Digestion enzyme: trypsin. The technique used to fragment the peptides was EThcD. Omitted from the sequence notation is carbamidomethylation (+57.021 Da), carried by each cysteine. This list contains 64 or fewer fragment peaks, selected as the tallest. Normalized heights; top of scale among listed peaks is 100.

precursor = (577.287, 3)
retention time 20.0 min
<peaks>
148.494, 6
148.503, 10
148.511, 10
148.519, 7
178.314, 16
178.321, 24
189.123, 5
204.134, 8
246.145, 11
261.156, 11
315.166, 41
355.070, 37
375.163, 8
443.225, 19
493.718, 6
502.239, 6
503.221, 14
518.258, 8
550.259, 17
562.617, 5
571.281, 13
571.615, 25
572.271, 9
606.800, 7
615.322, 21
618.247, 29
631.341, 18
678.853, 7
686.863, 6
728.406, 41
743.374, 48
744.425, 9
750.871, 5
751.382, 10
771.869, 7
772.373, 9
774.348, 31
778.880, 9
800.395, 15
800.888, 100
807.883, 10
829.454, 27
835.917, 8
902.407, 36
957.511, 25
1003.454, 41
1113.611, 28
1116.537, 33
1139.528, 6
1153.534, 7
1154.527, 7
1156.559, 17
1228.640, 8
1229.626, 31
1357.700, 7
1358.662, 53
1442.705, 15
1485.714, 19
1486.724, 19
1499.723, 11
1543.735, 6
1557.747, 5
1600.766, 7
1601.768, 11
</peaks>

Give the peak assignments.
189.123 (z2+H); 204.134 (y2); 246.145 (z3+H); 261.156 (y3); 375.163 (c3); 493.718 (b8++); 502.239 (z5); 503.221 (c4); 518.258 (y5); 550.259 (b9++); 571.281 (parent-H2O+++); 571.615 (parent-NH3+++); 606.800 (b10++); 615.322 (z6); 618.247 (c5); 631.341 (y6); 678.853 (z12++); 686.863 (y12++); 728.406 (z7); 743.374 (z13++); 744.425 (y7); 751.382 (y13++); 772.373 (c13++); 774.348 (c6); 800.395 (z14++); 800.888 (c14++); 829.454 (z8); 902.407 (c7); 957.511 (z9); 1003.454 (c8); 1113.611 (z10); 1116.537 (c9); 1228.640 (z11); 1229.626 (c10); 1357.700 (z12+H); 1358.662 (c11); 1485.714 (c12-H); 1486.724 (c12); 1543.735 (c13); 1600.766 (c14); 1601.768 (c14 isotope)

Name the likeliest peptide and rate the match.
NNEQDRQTLLEQGGK, probability 99%

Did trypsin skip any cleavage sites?
Missed after R6; count 1.

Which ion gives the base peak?
The peak at m/z 800.888 is c14++: the first 14 residues (NNEQDRQTLLEQGG), charge 2+.